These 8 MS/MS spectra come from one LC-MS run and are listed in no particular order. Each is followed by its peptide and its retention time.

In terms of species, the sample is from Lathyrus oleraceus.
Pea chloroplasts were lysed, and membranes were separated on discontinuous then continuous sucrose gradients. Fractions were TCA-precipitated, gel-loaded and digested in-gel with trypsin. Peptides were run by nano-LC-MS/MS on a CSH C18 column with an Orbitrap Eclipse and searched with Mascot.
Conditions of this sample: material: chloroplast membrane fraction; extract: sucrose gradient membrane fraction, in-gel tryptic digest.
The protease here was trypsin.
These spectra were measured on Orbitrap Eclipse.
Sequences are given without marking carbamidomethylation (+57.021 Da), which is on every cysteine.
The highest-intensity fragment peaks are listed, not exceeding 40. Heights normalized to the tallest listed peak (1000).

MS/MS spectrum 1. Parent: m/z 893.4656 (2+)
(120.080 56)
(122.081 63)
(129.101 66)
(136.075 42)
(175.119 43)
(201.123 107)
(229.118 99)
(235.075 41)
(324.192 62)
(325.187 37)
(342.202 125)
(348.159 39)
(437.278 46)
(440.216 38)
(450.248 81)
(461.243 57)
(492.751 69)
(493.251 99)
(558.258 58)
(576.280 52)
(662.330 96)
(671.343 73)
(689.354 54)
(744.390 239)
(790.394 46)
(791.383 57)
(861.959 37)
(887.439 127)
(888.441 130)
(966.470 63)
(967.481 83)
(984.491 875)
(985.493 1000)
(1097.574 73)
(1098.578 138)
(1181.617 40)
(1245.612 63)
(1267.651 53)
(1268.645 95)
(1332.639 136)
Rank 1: EVLLSM(ox)LPPGAPDQFR
Reliability: firm, 99%
Next best: none found
Fragment annotation:
(120.080 56) Imm-F
(122.081 63) ?
(129.101 66) ?
(136.075 42) ?
(175.119 43) y1
(201.123 107) a2
(229.118 99) b2
(235.075 41) internal SM(ox)
(324.192 62) b3-H2O
(325.187 37) ?
(342.202 125) b3
(348.159 39) internal LSM(ox)
(437.278 46) b4-H2O
(440.216 38) ?
(450.248 81) y3
(461.243 57) internal LLSM(ox)
(492.751 69) y9²⁺
(493.251 99) ?
(558.258 58) ?
(576.280 52) ?
(662.330 96) y5
(671.343 73) b6-H2O
(689.354 54) b6
(744.390 239) ?
(790.394 46) y7
(791.383 57) ?
(861.959 37) ?
(887.439 127) y8
(888.441 130) y8 iso1
(966.470 63) y9-H2O
(967.481 83) y9-NH3
(984.491 875) y9
(985.493 1000) y9 iso1
(1097.574 73) y10
(1098.578 138) ?
(1181.617 40) ?
(1245.612 63) ?
(1267.651 53) y12-CH4SO
(1268.645 95) ?
(1332.639 136) ?
RT: 82.7 min

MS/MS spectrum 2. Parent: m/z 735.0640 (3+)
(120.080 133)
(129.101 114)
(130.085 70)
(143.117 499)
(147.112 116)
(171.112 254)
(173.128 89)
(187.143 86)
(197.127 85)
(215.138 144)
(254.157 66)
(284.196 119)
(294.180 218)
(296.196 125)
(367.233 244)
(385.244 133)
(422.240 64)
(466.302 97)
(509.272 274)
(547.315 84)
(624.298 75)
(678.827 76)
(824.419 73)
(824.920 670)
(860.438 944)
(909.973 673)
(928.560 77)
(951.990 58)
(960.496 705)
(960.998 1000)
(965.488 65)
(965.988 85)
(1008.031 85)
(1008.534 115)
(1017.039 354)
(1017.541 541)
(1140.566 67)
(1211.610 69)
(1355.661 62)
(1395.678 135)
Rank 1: AVLTVAPRPPEFTSLDSGAFK
Reliability: firm, 99%
Next best: none found
Fragment annotation:
(120.080 133) Imm-F
(129.101 114) y1-H2O
(130.085 70) y1-NH3
(143.117 499) a2
(147.112 116) y1
(171.112 254) b2
(173.128 89) ?
(187.143 86) internal LT-CO
(197.127 85) internal LT-H2O
(215.138 144) internal LT
(254.157 66) ?
(284.196 119) b3
(294.180 218) y2
(296.196 125) ?
(367.233 244) b4-H2O
(385.244 133) b4
(422.240 64) y4
(466.302 97) b5-H2O
(509.272 274) y5
(547.315 84) ?
(624.298 75) y6
(678.827 76) ?
(824.419 73) y8
(824.920 670) y15²⁺
(860.438 944) y16²⁺
(909.973 673) y17²⁺
(928.560 77) ?
(951.990 58) y18-NH3²⁺
(960.496 705) y18²⁺
(960.998 1000) y18²⁺ iso1
(965.488 65) ?
(965.988 85) ?
(1008.031 85) y19-H2O²⁺
(1008.534 115) y19-NH3²⁺
(1017.039 354) y19²⁺
(1017.541 541) y19²⁺ iso1
(1140.566 67) ?
(1211.610 69) ?
(1355.661 62) ?
(1395.678 135) y13
RT: 83.9 min

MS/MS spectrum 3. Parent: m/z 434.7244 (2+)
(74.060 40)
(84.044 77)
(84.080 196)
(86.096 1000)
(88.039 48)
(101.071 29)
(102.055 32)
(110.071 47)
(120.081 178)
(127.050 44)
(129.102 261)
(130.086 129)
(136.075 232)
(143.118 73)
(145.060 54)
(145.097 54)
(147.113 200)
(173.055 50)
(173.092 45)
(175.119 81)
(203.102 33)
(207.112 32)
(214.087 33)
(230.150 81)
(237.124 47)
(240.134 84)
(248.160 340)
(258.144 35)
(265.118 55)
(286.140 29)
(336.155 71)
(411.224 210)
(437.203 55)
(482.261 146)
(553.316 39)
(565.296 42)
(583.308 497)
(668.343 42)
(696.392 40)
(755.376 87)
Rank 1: DGITAYTK
Reliability: firm, 99%
Next best: none found
Fragment annotation:
(74.060 40) Imm-T
(84.044 77) ?
(84.080 196) Imm-K-NH3
(86.096 1000) Imm-L/I
(88.039 48) a1
(101.071 29) ?
(102.055 32) ?
(110.071 47) ?
(120.081 178) ?
(127.050 44) ?
(129.102 261) y1-H2O
(130.086 129) y1-NH3
(136.075 232) Imm-Y
(143.118 73) ?
(145.060 54) a2
(145.097 54) internal TA-CO
(147.113 200) y1
(173.055 50) b2
(173.092 45) internal TA
(175.119 81) ?
(203.102 33) ?
(207.112 32) ?
(214.087 33) ?
(230.150 81) y2-H2O
(237.124 47) internal YT-CO
(240.134 84) ?
(248.160 340) y2
(258.144 35) a3
(265.118 55) internal YT
(286.140 29) b3
(336.155 71) internal TAY
(411.224 210) y3
(437.203 55) internal TAYT
(482.261 146) y4
(553.316 39) ?
(565.296 42) y5-H2O
(583.308 497) y5
(668.343 42) ?
(696.392 40) y6
(755.376 87) ?
RT: 24.9 min

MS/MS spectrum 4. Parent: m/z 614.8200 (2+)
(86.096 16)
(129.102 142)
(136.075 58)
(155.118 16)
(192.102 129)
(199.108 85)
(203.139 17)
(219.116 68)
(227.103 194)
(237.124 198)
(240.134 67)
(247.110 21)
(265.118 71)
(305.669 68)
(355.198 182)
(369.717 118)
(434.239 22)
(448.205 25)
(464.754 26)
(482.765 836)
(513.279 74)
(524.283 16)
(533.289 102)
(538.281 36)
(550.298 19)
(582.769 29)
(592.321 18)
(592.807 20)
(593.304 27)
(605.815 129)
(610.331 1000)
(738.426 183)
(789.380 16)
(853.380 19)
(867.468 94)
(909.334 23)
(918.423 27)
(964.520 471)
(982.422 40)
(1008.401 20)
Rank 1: YTPEKPPSGPR
Reliability: firm, 99%
Next best: none found
Fragment annotation:
(86.096 16) ?
(129.102 142) ?
(136.075 58) Imm-Y
(155.118 16) ?
(192.102 129) ?
(199.108 85) internal TP
(203.139 17) ?
(219.116 68) ?
(227.103 194) internal PE
(237.124 198) a2
(240.134 67) ?
(247.110 21) b2-H2O
(265.118 71) b2
(305.669 68) y6²⁺
(355.198 182) internal PEK
(369.717 118) y7²⁺
(434.239 22) y8²⁺
(448.205 25) ?
(464.754 26) ?
(482.765 836) y9²⁺
(513.279 74) y5
(524.283 16) y10-H2O²⁺
(533.289 102) y10²⁺
(538.281 36) ?
(550.298 19) ?
(582.769 29) ?
(592.321 18) y6-H2O
(592.807 20) ?
(593.304 27) y6-NH3
(605.815 129) p-H2O²⁺
(610.331 1000) y6
(738.426 183) y7
(789.380 16) ?
(853.380 19) ?
(867.468 94) y8
(909.334 23) ?
(918.423 27) ?
(964.520 471) y9
(982.422 40) ?
(1008.401 20) ?
RT: 16.1 min

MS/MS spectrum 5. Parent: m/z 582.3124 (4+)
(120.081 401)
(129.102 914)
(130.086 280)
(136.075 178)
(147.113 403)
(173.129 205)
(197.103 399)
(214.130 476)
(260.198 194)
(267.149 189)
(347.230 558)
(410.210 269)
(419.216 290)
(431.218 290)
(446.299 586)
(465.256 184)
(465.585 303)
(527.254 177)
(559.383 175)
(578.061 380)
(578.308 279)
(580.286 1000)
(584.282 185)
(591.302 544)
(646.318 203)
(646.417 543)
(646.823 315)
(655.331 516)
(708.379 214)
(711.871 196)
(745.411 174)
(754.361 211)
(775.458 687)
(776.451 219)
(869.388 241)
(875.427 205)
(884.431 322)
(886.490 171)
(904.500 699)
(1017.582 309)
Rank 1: GRPPGDKESEKQIEESIVSLK
Reliability: firm, 99%
Next best: none found
Fragment annotation:
(120.081 401) ?
(129.102 914) y1-H2O
(130.086 280) y1-NH3
(136.075 178) ?
(147.113 403) y1
(173.129 205) ?
(197.103 399) b2-NH3
(214.130 476) b2
(260.198 194) y2
(267.149 189) ?
(347.230 558) y3
(410.210 269) b8-H2O²⁺
(419.216 290) b8²⁺
(431.218 290) ?
(446.299 586) y4
(465.256 184) b5
(465.585 303) ?
(527.254 177) b10²⁺
(559.383 175) y5
(578.061 380) p-NH3⁴⁺
(578.308 279) p-NH3⁴⁺ iso1
(580.286 1000) b6
(584.282 185) ?
(591.302 544) b11²⁺
(646.318 203) b12-H2O²⁺
(646.417 543) y6
(646.823 315) b12-NH3²⁺
(655.331 516) b12²⁺
(708.379 214) b7
(711.871 196) b13²⁺
(745.411 174) y13²⁺
(754.361 211) ?
(775.458 687) y7
(776.451 219) ?
(869.388 241) ?
(875.427 205) b16-H2O²⁺
(884.431 322) b16²⁺
(886.490 171) y8-H2O
(904.500 699) y8
(1017.582 309) y9
RT: 54.3 min

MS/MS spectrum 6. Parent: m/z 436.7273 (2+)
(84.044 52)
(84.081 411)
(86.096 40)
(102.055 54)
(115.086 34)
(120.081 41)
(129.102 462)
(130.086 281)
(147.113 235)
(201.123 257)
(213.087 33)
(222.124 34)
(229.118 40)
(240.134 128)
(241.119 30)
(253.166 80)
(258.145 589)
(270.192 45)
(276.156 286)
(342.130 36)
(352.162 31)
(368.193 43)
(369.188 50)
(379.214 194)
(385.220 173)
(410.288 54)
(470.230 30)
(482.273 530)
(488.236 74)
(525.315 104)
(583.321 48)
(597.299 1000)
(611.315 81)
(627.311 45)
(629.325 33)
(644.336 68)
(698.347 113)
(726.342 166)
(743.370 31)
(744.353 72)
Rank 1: DLRPDEK
Reliability: firm, 99%
Next best: none found
Fragment annotation:
(84.044 52) Imm-E-H2O
(84.081 411) Imm-K-NH3
(86.096 40) Imm-L/I
(102.055 54) Imm-E
(115.086 34) ?
(120.081 41) ?
(129.102 462) y1-H2O
(130.086 281) y1-NH3
(147.113 235) y1
(201.123 257) a2
(213.087 33) internal PD
(222.124 34) ?
(229.118 40) b2
(240.134 128) ?
(241.119 30) ?
(253.166 80) ?
(258.145 589) y2-H2O
(270.192 45) internal LR
(276.156 286) y2
(342.130 36) internal PDE
(352.162 31) ?
(368.193 43) b3-NH3
(369.188 50) internal RPD
(379.214 194) y6²⁺
(385.220 173) b3
(410.288 54) ?
(470.230 30) y4-H2O
(482.273 530) b4
(488.236 74) y4
(525.315 104) ?
(583.321 48) ?
(597.299 1000) b5
(611.315 81) ?
(627.311 45) y5-NH3
(629.325 33) ?
(644.336 68) y5
(698.347 113) a6
(726.342 166) b6
(743.370 31) ?
(744.353 72) ?
RT: 12.5 min

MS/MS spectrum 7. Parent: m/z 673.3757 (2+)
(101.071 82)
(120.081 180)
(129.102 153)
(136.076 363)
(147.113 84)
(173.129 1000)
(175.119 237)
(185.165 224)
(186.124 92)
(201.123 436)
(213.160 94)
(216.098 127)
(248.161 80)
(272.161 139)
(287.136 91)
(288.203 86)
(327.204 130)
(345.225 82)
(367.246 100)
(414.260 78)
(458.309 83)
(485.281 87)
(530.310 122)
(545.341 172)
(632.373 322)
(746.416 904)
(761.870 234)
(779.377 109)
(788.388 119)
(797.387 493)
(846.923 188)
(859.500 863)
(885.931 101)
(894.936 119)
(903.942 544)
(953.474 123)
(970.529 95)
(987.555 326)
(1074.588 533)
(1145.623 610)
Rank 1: SIASQLNSSGLLR
Reliability: firm, 99%
Next best: none found
Fragment annotation:
(101.071 82) Imm-Q
(120.081 180) ?
(129.102 153) ?
(136.076 363) ?
(147.113 84) ?
(173.129 1000) a2
(175.119 237) y1
(185.165 224) ?
(186.124 92) ?
(201.123 436) b2
(213.160 94) ?
(216.098 127) internal SQ
(248.161 80) ?
(272.161 139) b3
(287.136 91) internal ASQ
(288.203 86) y2
(327.204 130) ?
(345.225 82) ?
(367.246 100) ?
(414.260 78) ?
(458.309 83) y4
(485.281 87) y9-H2O²⁺
(530.310 122) ?
(545.341 172) y5
(632.373 322) y6
(746.416 904) y7
(761.870 234) ?
(779.377 109) ?
(788.388 119) ?
(797.387 493) ?
(846.923 188) ?
(859.500 863) y8
(885.931 101) ?
(894.936 119) ?
(903.942 544) ?
(953.474 123) ?
(970.529 95) y9-NH3
(987.555 326) y9
(1074.588 533) y10
(1145.623 610) y11
RT: 68.8 min

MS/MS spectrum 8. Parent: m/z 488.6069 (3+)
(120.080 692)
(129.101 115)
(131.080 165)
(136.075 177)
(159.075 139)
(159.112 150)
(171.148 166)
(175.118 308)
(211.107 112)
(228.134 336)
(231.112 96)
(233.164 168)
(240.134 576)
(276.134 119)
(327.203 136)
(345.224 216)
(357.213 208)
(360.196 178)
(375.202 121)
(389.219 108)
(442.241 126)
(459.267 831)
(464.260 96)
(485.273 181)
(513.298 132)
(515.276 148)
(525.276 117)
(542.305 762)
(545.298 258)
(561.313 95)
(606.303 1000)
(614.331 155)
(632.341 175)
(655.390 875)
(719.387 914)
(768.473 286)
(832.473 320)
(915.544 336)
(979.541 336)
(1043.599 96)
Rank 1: ASVVQFLLM(ox)NGLR
Reliability: firm, 99%
Next best: none found
Fragment annotation:
(120.080 692) Imm-F
(129.101 115) ?
(131.080 165) a2
(136.075 177) ?
(159.075 139) b2
(159.112 150) ?
(171.148 166) ?
(175.118 308) y1
(211.107 112) ?
(228.134 336) internal VQ
(231.112 96) ?
(233.164 168) ?
(240.134 576) b3-H2O
(276.134 119) internal QF
(327.203 136) internal VVQ
(345.224 216) y3
(357.213 208) b4
(360.196 178) y6²⁺
(375.202 121) internal VQF
(389.219 108) internal QFL
(442.241 126) y4-NH3
(459.267 831) y4
(464.260 96) ?
(485.273 181) b5
(513.298 132) ?
(515.276 148) ?
(525.276 117) ?
(542.305 762) y5-CH4SO
(545.298 258) ?
(561.313 95) ?
(606.303 1000) y5
(614.331 155) b6-H2O
(632.341 175) b6
(655.390 875) y6-CH4SO
(719.387 914) y6
(768.473 286) y7-CH4SO
(832.473 320) y7
(915.544 336) y8-CH4SO
(979.541 336) y8
(1043.599 96) y9-CH4SO
RT: 103.4 min